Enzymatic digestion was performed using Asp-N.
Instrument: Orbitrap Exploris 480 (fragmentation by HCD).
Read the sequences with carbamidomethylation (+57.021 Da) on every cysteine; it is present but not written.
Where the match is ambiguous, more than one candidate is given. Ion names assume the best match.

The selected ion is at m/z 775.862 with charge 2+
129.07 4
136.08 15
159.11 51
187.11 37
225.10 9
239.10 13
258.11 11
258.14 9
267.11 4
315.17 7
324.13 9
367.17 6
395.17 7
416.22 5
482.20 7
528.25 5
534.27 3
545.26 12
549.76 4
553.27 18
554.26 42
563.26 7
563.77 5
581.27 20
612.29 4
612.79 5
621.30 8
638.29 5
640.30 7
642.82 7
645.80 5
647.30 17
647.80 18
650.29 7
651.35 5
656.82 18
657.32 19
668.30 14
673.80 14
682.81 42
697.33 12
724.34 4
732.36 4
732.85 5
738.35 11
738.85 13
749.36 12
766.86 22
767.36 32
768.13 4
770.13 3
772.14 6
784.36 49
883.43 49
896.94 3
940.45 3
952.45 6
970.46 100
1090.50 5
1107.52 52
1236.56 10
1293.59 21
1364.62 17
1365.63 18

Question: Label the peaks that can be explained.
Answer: 239.10 y2 +YG, 640.30 y6, 697.33 y7 +G, 784.36 y8 +S, 883.43 y9 +V, 970.46 y10 +S, 1107.52 y11 +H, 554.26 y11 2+, 1236.56 y12 +E, 1293.59 y13 +G, 647.30 y13 2+, 1364.62 y14 +A, 682.81 y14 2+, 187.11 b2 +SV, 258.14 b3 +A, 315.17 b4 +G, 581.27 b6 +EH, 668.30 b7 +S, 767.36 b8 +V, 534.27 b11 2+ +SGR, 621.30 b13 2+ +SS, 656.82 b14 2+ +A, 738.35 b15 2+ +Y, 952.45 y10-H2O, 1090.50 y11-NH3, 545.26 y11-H2O 2+, 638.29 y13-H2O 2+, 673.80 y14-H2O 2+, 563.26 b6-H2O, 650.29 b7-H2O, 749.36 b8-H2O, 612.29 b13-H2O 2+, 159.11 a2, 553.27 a6, 766.86 precursor-H2O 2+, 129.07 internal AG, 225.10 internal HS, 258.11 internal AGE, 267.11 internal EH, 324.13 internal GEH, 395.17 internal AGEH, 136.08 Y immonium, 612.79 b13-H2O 2+ isotope, 647.80 y13 2+ isotope, 657.32 b14 2+ isotope, 738.85 b15 2+ isotope, 1365.63 y14 isotope

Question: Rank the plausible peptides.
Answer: SVAGEHSVSGRSSAYG [99%]

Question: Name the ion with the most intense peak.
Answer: That peak, m/z 970.46, is y10: the last 10 residues (SVSGRSSAYG), charge 1+.

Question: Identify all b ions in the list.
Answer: b2, b3, b4, b6, b7, b8, b11, b13, b14 and b15.

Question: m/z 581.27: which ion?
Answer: What appears at m/z 581.27 is b6, namely the first 6 residues (SVAGEH), charge 1+.